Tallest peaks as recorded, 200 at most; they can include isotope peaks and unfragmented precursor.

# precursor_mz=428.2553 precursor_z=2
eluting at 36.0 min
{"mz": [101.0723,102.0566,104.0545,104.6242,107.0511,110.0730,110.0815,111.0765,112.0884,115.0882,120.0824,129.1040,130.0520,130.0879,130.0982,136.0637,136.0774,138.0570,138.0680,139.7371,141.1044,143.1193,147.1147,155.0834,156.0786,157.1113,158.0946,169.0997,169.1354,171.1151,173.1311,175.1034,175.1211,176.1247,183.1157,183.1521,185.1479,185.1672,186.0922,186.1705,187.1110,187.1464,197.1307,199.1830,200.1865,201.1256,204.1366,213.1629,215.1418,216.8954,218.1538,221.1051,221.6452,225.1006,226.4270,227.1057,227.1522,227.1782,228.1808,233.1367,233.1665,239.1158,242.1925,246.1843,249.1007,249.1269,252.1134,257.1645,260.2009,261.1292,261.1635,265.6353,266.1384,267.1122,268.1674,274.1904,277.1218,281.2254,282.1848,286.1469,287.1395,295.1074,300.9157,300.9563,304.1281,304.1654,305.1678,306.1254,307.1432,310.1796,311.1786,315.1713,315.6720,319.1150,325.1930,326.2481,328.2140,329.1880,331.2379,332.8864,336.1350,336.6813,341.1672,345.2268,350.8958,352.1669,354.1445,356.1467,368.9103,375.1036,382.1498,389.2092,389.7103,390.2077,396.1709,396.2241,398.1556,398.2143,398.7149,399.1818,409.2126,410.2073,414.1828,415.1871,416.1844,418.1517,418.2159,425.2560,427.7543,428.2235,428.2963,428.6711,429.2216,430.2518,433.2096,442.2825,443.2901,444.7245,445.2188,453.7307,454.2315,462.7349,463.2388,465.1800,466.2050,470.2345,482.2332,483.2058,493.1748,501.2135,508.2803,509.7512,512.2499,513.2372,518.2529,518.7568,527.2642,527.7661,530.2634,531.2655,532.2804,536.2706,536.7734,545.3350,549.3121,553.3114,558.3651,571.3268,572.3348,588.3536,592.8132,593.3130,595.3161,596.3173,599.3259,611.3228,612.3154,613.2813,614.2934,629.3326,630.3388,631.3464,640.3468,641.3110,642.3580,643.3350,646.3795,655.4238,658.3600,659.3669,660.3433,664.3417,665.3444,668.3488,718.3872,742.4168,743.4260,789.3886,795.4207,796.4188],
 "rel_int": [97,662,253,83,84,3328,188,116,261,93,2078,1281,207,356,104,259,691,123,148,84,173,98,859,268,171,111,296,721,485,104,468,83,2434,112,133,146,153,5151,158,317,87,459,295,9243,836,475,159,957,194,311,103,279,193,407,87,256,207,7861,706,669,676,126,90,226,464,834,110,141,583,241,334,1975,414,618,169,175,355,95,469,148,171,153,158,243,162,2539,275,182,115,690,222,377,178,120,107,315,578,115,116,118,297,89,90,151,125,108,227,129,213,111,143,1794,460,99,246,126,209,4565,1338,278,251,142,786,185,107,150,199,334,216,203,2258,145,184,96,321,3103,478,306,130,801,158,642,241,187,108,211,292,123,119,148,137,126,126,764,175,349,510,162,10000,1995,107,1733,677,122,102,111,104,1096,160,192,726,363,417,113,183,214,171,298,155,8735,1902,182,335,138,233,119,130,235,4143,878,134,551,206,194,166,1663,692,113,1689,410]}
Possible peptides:
  IIVPEER (high)
Calculated monoisotopic mass: 854.4862 Da
Precursor error: +11.5 ppm
Cleavages seen: 6 of 6
Precursor neutral mass: 854.496 Da
Order not shown by the fragments: none
Labelled peaks: 102.0566 immonium E, 112.0884 immonium R-17, 157.1113 y1-18, 158.0946 y1-17, 169.1354 internal VP-28, 175.1211 y1, 176.1247 y1 13C, 197.1307 internal VP, 199.1830 a2, 200.1865 a2 13C, 227.1057 internal PE, 227.1782 b2, 228.1808 b2 13C, 265.6353 y4^2, 266.1384 y4^2 13C, 287.1395 y2-17, 304.1654 y2, 305.1678 y2 13C, 315.1713 y5^2, 315.6720 y5^2 13C, 326.2481 b3, 356.1467 internal PEE, 416.1844 y3-17, 433.2096 y3, 512.2499 y4-18, 513.2372 y4-17, 530.2634 y4, 531.2655 y4 13C, 611.3228 y5-18, 629.3326 y5, 630.3388 y5 13C, 631.3464 y5 13C2, 742.4168 y6, 743.4260 y6 13C
Looks chimeric with: VIFEHSEPAVR (3+), giving 213.1629 b2, 274.1904 y2, 345.2268 y3, 442.2825 y4, 571.3268 y5, 658.3600 y6, 795.4207 y7

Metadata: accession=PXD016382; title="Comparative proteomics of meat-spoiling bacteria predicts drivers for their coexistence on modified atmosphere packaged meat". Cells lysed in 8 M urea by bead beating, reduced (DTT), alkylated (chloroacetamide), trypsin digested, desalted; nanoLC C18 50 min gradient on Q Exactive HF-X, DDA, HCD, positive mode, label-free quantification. Experimental condition: material: bacterial cells; medium: meat simulation medium; time: exponential growth phase. Digestion enzyme: trypsin. Instrument used: Q Exactive HF-X. Fragmentation used: HCD.